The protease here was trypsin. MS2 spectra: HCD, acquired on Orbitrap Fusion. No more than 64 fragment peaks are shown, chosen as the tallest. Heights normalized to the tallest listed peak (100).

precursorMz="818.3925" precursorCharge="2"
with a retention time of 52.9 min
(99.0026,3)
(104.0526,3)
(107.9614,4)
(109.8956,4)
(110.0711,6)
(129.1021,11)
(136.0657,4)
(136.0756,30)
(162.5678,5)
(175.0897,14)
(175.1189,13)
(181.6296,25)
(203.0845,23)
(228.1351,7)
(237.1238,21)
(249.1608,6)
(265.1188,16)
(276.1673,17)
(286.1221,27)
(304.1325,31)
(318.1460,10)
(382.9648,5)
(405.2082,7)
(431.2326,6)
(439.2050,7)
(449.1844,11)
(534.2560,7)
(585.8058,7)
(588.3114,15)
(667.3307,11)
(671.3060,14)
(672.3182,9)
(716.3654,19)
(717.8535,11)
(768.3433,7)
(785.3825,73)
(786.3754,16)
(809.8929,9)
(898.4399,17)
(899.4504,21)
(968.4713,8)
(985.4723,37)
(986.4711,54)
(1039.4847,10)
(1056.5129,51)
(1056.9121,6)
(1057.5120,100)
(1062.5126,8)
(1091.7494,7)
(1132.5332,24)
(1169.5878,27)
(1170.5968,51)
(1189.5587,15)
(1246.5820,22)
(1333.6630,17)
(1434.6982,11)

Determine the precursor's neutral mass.
By the relation M = (m/z − 1.00728) × 2, M is 1634.770 Da.

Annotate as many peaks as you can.
y1 at 175.12, y2 at 276.17, y3 at 405.21, y4 at 534.26, y5 at 671.31, y7 at 898.44, y8 at 985.47, y9 at 1056.51, y10 at 1169.59, b2 at 203.08, b3 at 304.13, y9-NH3 at 1039.48, b3-H2O at 286.12, b4-H2O at 449.18, a2 at 175.09, precursor-NH3²⁺ at 809.89, immonium M at 104.05, immonium H at 110.07, immonium Y at 136.08

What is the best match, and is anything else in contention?
MATYLASLNHEETR
Match probability: 0.99

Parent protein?
Porphobilinogen deaminase, chloroplastic (HEMC, Q43316), residues 286 to 299 (not unique: other genes encoding it, 2).